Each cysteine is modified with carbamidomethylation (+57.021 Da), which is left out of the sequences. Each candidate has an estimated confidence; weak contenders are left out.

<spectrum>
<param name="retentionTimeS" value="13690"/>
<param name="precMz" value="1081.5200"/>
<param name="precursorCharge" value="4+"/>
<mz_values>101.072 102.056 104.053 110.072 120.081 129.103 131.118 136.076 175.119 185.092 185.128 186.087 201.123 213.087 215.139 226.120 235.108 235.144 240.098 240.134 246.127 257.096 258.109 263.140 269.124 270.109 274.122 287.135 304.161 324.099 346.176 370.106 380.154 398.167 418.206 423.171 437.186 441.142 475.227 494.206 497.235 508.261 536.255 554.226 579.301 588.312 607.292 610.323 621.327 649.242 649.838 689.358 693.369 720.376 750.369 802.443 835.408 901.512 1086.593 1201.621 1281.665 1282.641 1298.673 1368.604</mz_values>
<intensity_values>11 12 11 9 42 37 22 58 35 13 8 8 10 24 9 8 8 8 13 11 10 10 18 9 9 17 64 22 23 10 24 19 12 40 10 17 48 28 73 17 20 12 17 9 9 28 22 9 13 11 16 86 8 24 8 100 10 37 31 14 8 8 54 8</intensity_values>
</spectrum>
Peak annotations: 175.12 -> y1 +R, 304.16 -> y2 +E, 418.21 -> y3 +N, 475.23 -> y4 +G, 588.31 -> y5 +I, 689.36 -> y6 +T, 802.44 -> y7 +I, 901.51 -> y8 +V, 1086.59 -> y10 +GQ, 1201.62 -> y11 +D, 1298.67 -> y12 +P, 649.84 -> y12^2, 274.12 -> b2 +LC, 437.19 -> b3 +Y, 536.26 -> b4 +V, 607.29 -> b5 +A, 720.38 -> b6 +L, 835.41 -> b7 +D, 1368.60 -> b11, 287.14 -> y2-17, 246.13 -> a2, 508.26 -> a4, 579.30 -> a5, 185.09 -> int PD-28, 185.13 -> int AL, 186.09 -> int GQ, 201.12 -> int SL, 213.09 -> int PD, 215.14 -> int IT, 235.14 -> int YV-28, 240.10 -> int EQ-18, 258.11 -> int EQ, 263.14 -> int YV, 270.11 -> int PDG, 324.10 -> int CY, 398.17 -> int PDGQ, 423.17 -> int CYV, 494.21 -> int CYVA, 497.24 -> int PDGQV, 610.32 -> int PDGQVI, 101.07 -> Q immonium, 102.06 -> E immonium, 104.05 -> M immonium, 120.08 -> F immonium, 136.08 -> Y immonium
Peptide call: LCYVALDFEQEMATAASSSSLEKSYELPDGQVITIGNER with an M+1 precursor
Confidence: 0.90
Other possibilities: none
Mods: only the fixed ones; Explained intensity: 81%; Cleavages seen: 18 of 38

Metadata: The specimen is from Homo sapiens. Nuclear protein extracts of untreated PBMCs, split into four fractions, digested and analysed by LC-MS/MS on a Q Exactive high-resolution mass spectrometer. The sample: material: peripheral blood mononuclear cells; treatment: untreated control; extract: nuclear proteins; method: Q Exactive LC-MS/MS. The protein sample was treated with trypsin for digestion. How were the ions fragmented? By HCD.